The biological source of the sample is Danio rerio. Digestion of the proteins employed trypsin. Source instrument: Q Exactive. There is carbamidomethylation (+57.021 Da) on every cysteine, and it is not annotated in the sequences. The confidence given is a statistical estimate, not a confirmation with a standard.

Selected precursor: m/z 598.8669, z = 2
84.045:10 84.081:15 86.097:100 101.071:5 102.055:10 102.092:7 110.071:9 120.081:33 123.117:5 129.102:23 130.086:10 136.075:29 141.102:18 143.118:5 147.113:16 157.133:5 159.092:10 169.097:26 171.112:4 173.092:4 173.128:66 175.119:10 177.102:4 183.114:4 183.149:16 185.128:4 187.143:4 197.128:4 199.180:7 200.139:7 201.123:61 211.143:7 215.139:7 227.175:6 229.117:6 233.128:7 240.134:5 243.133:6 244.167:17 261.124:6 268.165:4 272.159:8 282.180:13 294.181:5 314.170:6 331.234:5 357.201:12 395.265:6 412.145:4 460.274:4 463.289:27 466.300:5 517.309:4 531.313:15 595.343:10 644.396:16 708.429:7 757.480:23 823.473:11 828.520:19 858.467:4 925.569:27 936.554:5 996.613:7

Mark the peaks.
84.05 = Imm-E-H2O | 84.08 = Imm-K-NH3 | 86.10 = Imm-L/I | 102.06 = Imm-E | 129.10 = y1-H2O | 130.09 = y1-NH3 | 141.10 = internal AP-CO | 147.11 = y1 | 157.13 = internal LA-CO | 169.10 = internal AP | 173.13 = a2 | 183.11 = b2-H2O | 185.13 = internal LA | 199.18 = internal LL-CO | 200.14 = y2-H2O | 201.12 = b2 | 215.14 = internal EL-CO | 227.18 = internal LL | 240.13 = internal APA | 243.13 = internal EL | 244.17 = a3 | 272.16 = b3 | 282.18 = internal LAP | 314.17 = internal LAE | 331.23 = y3 | 395.27 = internal PALL | 460.27 = y4 | 463.29 = y9^2 | 466.30 = internal PALLA | 531.31 = y5 | 595.34 = internal PALLAE | 644.40 = y6 | 757.48 = y7 | 828.52 = y8 | 925.57 = y9 | 996.61 = y10

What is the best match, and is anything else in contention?
SLAPALLAELAK - 0.99

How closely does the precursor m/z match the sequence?
The calculated m/z is 598.8661, so the error is +1.4 ppm.

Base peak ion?
Ion: Imm-L/I. m/z: 86.097. Corresponds to the immonium ion of leucine or isoleucine.

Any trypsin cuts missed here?
No.

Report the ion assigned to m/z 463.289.
The signal at m/z 463.289 corresponds to y9^2, namely the last 9 residues (PALLAELAK), charge 2+.